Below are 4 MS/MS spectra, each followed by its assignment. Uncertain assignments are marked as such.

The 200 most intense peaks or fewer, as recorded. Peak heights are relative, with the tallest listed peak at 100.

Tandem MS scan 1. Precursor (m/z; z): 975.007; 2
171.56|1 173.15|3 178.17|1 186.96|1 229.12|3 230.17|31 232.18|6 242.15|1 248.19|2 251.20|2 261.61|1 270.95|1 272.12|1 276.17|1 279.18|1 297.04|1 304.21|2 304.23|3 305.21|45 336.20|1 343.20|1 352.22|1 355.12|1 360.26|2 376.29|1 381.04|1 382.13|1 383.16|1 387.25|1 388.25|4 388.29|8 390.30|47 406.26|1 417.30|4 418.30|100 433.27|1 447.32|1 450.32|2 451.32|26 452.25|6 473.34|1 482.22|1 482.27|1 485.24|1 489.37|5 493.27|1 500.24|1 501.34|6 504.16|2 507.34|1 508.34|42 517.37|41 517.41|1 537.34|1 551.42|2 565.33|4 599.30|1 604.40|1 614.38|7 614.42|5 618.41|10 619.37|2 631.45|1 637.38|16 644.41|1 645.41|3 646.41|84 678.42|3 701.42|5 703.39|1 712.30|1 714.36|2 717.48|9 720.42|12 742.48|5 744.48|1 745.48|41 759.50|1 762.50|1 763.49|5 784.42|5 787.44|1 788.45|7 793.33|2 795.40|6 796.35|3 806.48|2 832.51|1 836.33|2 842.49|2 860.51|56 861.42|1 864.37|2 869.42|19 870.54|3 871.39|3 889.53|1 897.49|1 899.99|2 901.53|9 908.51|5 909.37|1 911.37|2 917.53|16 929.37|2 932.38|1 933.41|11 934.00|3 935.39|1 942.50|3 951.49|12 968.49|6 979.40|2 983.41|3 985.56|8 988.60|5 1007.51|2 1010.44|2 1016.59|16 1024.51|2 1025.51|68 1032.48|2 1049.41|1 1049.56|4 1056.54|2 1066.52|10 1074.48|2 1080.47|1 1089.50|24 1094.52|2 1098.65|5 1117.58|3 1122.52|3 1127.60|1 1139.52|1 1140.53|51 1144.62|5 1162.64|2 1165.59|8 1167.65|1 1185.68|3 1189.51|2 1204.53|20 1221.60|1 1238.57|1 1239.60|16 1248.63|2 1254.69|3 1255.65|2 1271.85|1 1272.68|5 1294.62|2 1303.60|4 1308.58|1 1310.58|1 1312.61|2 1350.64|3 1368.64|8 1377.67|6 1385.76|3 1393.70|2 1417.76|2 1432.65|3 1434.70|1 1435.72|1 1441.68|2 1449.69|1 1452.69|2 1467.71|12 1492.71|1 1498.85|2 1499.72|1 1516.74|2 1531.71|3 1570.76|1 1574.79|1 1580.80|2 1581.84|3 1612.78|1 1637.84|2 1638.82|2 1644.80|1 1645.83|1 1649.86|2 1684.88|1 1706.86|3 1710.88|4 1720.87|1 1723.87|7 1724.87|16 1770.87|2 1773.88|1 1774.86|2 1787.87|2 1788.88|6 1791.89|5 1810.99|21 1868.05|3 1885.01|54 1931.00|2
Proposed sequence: [+304.2071]-IVEVN[+0.9840]GVC[+45.9877]M[+15.9949]EGK[+304.2071]
Probability correct: 90%
Also possible: none in contention
Fragment assignments: 418.30 b1, 646.41 b3, 1025.51 y7-CH4SO, 860.51 b5, 1140.53 y8-CH4SO, 390.30 a1, 305.21 intact tag, 508.34 y2, 517.37 b2, 745.48 b4, 451.32 y1, 1089.50 y7, 1204.53 y8, 869.42 y5-CH4SO, 637.38 y3, 1016.59 b7, 917.53 b6, 1239.60 y9-CH4SO, 720.42 y4-CH4SO, 1467.71 y11-CH4SO, 933.41 y5, 618.41 a3, 717.48 a4, 1368.64 y10-CH4SO, 1165.59 b8, 968.49 y6-CH4SO, 1377.67 b10-CH4SO, 489.37 a2, 784.42 y4, 988.60 a7, 1303.60 y9, 1531.71 y11, 1432.65 y10, 229.12 internal VE, 1248.63 b9-CH4SO, 619.37 y3-H2O, 1441.68 b10, 1032.48 y6, 1294.62 b9-H2O, 842.49 b5-H2O, 297.04 internal C[+45.9877]M[+15.9949], 889.53 a6, 1434.70 b11-CH4SO, 832.51 a5, 272.12 internal VN[+0.9840]G

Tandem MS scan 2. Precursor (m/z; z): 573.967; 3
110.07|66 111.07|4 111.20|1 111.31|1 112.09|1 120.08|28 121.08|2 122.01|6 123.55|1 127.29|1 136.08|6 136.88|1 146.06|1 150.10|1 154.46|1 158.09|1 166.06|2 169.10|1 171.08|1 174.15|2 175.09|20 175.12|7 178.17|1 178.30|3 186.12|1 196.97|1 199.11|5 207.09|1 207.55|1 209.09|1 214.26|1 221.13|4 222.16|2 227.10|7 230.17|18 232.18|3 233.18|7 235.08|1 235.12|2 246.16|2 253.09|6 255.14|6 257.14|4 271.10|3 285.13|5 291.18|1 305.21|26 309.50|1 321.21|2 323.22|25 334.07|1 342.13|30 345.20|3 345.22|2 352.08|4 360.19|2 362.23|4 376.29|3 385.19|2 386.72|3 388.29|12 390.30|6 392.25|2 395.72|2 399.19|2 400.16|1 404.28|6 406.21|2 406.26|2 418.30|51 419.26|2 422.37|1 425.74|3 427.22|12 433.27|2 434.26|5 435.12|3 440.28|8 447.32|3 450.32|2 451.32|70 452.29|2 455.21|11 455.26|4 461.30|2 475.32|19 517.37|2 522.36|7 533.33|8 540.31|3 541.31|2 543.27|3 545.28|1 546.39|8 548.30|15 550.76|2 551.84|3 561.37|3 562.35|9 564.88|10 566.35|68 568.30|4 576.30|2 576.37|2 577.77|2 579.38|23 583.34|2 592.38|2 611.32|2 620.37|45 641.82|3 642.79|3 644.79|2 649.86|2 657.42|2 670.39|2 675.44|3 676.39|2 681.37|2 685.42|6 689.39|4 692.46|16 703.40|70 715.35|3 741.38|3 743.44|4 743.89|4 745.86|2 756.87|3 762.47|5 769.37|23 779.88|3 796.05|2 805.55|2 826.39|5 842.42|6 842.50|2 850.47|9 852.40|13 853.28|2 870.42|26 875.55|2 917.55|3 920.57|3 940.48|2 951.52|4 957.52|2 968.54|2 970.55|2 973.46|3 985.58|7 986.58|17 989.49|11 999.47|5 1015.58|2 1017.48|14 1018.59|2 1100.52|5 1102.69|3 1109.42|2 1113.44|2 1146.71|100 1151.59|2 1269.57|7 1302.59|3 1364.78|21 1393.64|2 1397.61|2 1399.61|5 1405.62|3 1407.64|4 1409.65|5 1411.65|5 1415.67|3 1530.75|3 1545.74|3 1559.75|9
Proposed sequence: [+304.2071]-LW[+15.9949]C[+45.9877]TFHDK[+304.2071]
Probability correct: 40%
Also possible: none in contention
Fragment assignments: 451.32 y1, 703.40 y3, 566.35 y2, 110.07 Imm-H, 418.30 b1, 620.37 b2, 120.08 Imm-F, 305.21 intact tag, 870.42 b4, 769.37 b3, 1017.48 b5, 852.40 b4-H2O, 989.49 a5, 850.47 y4, 1269.57 b7, 253.09 internal HD, 390.30 a1, 842.42 a4, 999.47 b5-H2O, 1100.52 y6, 285.13 internal FH, 111.07 Imm-H iso1, 951.52 y5, 257.14 internal FH-CO, 352.08 internal W[+15.9949]C[+45.9877], 425.74 y4++, 741.38 a3, 1302.59 y7, 642.79 y7-H2O++, 592.38 a2, 121.08 Imm-F iso1, 577.77 b6++, 400.16 internal FHD

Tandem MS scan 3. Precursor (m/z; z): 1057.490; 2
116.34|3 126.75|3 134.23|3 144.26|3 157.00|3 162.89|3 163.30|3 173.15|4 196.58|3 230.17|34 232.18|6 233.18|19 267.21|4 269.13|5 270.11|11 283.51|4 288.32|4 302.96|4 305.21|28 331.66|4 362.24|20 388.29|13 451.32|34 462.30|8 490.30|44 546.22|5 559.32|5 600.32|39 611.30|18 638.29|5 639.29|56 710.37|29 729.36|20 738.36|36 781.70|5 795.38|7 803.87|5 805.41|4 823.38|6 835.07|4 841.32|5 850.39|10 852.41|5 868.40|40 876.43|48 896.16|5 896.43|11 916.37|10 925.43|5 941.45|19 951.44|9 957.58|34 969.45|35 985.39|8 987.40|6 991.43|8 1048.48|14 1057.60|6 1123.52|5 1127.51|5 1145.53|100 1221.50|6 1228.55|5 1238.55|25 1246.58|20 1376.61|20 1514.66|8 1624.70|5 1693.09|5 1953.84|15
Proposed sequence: none found

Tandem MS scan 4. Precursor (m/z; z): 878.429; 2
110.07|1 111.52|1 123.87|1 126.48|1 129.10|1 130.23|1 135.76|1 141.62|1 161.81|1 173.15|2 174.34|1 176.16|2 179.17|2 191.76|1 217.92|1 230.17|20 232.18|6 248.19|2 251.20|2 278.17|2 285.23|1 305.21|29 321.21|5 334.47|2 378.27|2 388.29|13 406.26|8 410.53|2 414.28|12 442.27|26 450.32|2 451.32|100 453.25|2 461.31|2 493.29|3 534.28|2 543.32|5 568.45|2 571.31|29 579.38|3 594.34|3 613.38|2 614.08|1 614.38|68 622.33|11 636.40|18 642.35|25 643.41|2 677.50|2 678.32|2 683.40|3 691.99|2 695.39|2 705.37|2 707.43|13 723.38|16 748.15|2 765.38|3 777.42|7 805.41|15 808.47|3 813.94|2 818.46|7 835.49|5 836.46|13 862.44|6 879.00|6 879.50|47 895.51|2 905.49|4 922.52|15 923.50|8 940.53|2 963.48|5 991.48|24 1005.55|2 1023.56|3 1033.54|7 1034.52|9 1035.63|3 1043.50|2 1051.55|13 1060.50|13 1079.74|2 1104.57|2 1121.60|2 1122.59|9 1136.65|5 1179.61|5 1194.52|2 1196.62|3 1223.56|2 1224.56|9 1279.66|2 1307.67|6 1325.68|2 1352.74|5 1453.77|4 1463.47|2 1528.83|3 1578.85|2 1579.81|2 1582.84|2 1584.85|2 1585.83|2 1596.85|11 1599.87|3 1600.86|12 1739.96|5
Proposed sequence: [+304.2071]-HEAYGEC[+45.9877]YK[+304.2071] via the M+2 peak
Probability correct: 75%
Also possible: none in contention
Fragment assignments: 451.32 y1, 614.38 y2, 305.21 intact tag, 571.31 b2, 442.27 b1, 642.35 b3, 991.48 b6, 805.41 b4, 414.28 a1, 777.42 a4, 862.44 b5, 963.48 a6, 543.32 a2, 110.07 Imm-H

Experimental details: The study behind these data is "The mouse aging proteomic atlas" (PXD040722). The sample was prepared from Mus musculus. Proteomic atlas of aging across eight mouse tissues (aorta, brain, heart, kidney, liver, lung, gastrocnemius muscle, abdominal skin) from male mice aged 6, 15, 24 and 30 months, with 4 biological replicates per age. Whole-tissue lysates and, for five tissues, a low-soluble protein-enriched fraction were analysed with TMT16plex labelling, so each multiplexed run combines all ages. Protein cleavage by trypsin. MS instrument: Orbitrap Fusion Lumos.